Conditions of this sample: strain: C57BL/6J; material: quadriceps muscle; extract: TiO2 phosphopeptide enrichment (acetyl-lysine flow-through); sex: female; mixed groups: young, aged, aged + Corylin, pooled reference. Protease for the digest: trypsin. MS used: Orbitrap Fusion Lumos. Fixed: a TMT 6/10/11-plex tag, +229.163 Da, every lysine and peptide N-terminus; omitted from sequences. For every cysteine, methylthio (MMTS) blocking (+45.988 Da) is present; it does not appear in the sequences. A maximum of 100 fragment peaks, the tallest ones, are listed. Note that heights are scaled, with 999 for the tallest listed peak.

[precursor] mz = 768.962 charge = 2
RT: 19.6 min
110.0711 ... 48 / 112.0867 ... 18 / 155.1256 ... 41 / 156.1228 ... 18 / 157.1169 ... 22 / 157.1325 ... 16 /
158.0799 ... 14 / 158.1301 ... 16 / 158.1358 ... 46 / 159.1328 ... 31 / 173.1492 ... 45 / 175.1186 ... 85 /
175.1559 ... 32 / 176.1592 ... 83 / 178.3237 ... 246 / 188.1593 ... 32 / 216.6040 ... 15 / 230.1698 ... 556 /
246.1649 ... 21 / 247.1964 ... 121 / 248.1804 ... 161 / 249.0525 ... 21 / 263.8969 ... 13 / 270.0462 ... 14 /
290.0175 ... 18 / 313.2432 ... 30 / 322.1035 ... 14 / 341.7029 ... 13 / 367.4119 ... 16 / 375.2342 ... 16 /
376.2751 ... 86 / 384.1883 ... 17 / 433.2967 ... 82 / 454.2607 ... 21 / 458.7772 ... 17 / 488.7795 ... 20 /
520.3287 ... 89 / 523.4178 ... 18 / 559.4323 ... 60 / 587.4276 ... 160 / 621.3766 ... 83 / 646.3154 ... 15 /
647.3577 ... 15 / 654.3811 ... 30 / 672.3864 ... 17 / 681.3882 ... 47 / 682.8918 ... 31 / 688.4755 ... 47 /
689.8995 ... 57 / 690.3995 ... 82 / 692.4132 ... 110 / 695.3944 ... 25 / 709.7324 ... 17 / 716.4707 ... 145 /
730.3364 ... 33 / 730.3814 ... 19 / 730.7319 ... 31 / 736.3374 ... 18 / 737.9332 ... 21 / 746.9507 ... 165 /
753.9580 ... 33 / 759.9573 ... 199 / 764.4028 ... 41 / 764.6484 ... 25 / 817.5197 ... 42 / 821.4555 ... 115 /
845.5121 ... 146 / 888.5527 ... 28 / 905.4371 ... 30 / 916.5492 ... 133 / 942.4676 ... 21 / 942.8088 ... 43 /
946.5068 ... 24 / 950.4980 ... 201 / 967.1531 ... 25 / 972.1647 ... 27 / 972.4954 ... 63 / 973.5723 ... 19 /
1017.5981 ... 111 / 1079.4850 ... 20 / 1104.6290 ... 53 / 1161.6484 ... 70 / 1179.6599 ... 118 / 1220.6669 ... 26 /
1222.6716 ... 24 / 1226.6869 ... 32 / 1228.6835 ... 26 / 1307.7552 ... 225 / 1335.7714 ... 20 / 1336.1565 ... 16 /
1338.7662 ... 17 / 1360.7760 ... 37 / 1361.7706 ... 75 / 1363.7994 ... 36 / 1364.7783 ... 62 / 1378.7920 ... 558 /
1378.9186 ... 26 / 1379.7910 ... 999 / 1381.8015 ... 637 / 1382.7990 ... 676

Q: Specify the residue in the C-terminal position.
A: K, that is, lysine.

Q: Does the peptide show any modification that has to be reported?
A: None.

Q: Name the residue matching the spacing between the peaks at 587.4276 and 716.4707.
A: The gap equals 129.0431 and corresponds to glutamate (E), which has a residue mass of 129.0426.

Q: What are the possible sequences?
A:
1. KEEATSGK - 99%

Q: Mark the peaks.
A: whole tag (230.1698); y1+ (376.2751); y2+ (433.2967); b4++ (458.7772); y3+ (520.3287); a1+ (559.4323); b1+ (587.4276); y4+ (621.3766); a2+ (688.4755); y5+ (692.4132); b2+ (716.4707); precursor-H2O++ (759.9573); a3+ (817.5197); y6+ (821.4555); b3+ (845.5121); a4+ (888.5527); b4+ (916.5492); y7+ (950.4980); b5+ (1017.5981); b6+ (1104.6290); b7+ (1161.6484)